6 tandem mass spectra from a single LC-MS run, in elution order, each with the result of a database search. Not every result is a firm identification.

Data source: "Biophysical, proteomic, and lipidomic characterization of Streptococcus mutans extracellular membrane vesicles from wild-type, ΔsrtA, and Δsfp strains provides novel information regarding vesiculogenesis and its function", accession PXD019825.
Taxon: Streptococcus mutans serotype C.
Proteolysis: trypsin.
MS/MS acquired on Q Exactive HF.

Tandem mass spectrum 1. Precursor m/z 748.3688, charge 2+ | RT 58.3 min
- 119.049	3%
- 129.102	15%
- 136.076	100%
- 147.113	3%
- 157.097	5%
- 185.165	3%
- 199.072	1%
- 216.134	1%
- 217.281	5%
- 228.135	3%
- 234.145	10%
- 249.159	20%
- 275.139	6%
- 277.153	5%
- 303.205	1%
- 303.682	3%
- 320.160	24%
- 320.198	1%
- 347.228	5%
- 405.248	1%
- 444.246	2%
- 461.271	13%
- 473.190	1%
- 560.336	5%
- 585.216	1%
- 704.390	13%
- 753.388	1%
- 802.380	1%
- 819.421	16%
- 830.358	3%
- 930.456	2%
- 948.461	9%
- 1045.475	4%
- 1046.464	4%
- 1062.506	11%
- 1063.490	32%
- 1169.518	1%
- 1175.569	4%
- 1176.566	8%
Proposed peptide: GVYLN(deam)EDGSVNLSK
Reliability: confident, 98%
Lower-ranked matches: n/a
What each peak is:
- 147.113: y1
- 234.145: y2
- 347.228: y3
- 461.271: y4
- 560.336: y5
- 704.390: y7
- 819.421: y8
- 948.461: y9
- 1063.490: y10
- 1176.566: y11
- 157.097: b2
- 320.160: b3
- 216.134: y2-H2O
- 444.246: y4-NH3
- 930.456: y9-H2O
- 1045.475: y10-H2O
- 1046.464: y10-NH3
- 129.102: a2
- 228.135: internal NL
- 249.159: internal YL-CO
- 277.153: internal YL
- 473.190: internal LN(deam)ED
- 136.076: imm. Y

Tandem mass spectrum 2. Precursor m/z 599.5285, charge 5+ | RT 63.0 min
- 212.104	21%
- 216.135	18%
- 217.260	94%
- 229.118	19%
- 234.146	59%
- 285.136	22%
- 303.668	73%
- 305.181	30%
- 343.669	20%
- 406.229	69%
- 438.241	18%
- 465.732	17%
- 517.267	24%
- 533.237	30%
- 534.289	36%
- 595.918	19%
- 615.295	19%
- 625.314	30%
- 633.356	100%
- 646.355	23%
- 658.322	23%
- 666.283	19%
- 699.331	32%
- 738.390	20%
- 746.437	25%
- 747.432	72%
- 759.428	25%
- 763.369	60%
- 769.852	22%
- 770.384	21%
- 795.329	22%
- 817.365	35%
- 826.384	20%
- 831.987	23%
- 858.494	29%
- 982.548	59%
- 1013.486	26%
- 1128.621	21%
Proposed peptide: MASKDFHIVAETGIHARPATLLVQTASK isolated at M+1
Reliability: probable, 90%
Lower-ranked matches: n/a
What each peak is:
- 234.146: y2
- 305.181: y3
- 406.229: y4
- 534.289: y5
- 633.356: y6
- 746.437: y7
- 831.987: y16++
- 982.548: y19++
- 533.237: b5
- 817.365: b7
- 465.732: b8++
- 615.295: b11++
- 216.135: y2-H2O
- 517.267: y5-NH3
- 595.918: parent-NH3^5
- 285.136: internal FH

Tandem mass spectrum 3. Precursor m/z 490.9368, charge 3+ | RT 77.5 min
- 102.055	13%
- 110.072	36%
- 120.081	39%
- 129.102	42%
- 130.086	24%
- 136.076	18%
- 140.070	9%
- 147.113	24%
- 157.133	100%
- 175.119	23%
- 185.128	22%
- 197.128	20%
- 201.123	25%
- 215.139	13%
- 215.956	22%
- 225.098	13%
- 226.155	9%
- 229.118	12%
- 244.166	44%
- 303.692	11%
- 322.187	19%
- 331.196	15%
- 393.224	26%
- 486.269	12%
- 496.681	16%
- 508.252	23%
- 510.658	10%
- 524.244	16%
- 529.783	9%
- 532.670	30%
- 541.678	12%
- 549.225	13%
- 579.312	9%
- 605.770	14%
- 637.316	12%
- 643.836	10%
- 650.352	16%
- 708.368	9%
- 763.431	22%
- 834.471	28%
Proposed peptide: ALDLSHALAFTSPK
Reliability: confident, 99%
Lower-ranked matches: n/a
What each peak is:
- 147.113: y1
- 244.166: y2
- 331.196: y3
- 579.312: y5
- 650.352: y6
- 763.431: y7
- 834.471: y8
- 486.269: y9++
- 529.783: y10++
- 643.836: y12++
- 185.128: b2
- 708.368: b7
- 129.102: y1-H2O
- 130.086: y1-NH3
- 226.155: y2-H2O
- 157.133: a2
- 201.123: internal LS
- 225.098: internal SH
- 229.118: internal LD
- 322.187: internal HAL
- 393.224: internal HALA
- 110.072: imm. H
- 120.081: imm. F

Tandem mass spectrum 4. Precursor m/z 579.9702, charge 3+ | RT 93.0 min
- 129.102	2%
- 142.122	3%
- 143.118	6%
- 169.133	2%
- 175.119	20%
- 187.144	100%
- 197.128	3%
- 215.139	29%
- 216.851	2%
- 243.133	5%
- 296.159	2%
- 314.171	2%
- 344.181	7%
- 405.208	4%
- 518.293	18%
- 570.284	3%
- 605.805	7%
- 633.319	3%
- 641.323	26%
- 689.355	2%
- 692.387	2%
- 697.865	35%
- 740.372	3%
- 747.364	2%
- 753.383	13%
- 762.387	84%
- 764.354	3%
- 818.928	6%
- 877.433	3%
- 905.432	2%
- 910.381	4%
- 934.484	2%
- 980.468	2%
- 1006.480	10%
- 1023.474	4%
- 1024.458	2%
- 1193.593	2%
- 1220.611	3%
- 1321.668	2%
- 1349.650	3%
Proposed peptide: no peptide assigned

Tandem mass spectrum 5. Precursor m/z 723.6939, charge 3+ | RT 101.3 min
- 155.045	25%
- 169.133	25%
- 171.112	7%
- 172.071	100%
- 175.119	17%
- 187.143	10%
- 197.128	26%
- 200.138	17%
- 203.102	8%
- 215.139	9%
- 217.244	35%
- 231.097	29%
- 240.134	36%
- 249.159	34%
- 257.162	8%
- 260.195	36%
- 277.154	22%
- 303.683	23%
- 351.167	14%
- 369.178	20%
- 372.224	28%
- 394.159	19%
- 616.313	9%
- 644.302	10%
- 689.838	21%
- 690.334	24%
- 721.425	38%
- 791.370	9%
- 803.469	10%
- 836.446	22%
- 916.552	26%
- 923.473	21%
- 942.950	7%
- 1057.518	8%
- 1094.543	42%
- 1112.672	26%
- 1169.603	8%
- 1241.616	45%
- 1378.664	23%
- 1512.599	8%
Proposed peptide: GNITEYLHFGNSN(deam)GGSFILK
Reliability: confident, 99%
Lower-ranked matches: n/a
What each peak is:
- 260.195: y2
- 187.143: y3++
- 721.425: y7
- 836.446: y8
- 923.473: y9
- 1094.543: y11
- 1241.616: y12
- 1378.664: y13
- 689.838: y13++
- 942.950: y17++
- 172.071: b2
- 155.045: b2-NH3
- 369.178: b4-NH3
- 1057.518: b9-H2O
- 257.162: a3
- 197.128: internal IT-H2O
- 203.102: internal TE-CO
- 215.139: internal IT
- 231.097: internal TE
- 249.159: internal YL-CO
- 277.154: internal YL
- 394.159: internal TEY
- 690.334: y13++ isotope

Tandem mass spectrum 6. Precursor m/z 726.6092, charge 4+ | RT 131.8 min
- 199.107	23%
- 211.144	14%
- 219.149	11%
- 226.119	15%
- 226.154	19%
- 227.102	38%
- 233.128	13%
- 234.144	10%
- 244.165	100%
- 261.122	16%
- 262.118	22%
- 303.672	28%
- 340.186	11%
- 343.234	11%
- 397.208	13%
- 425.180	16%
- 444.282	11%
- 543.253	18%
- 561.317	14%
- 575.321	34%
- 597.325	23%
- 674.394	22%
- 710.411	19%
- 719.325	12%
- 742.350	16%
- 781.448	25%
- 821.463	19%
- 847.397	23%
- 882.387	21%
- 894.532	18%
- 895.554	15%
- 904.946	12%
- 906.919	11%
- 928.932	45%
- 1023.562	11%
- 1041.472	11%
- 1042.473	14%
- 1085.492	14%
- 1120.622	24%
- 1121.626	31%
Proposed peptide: unassigned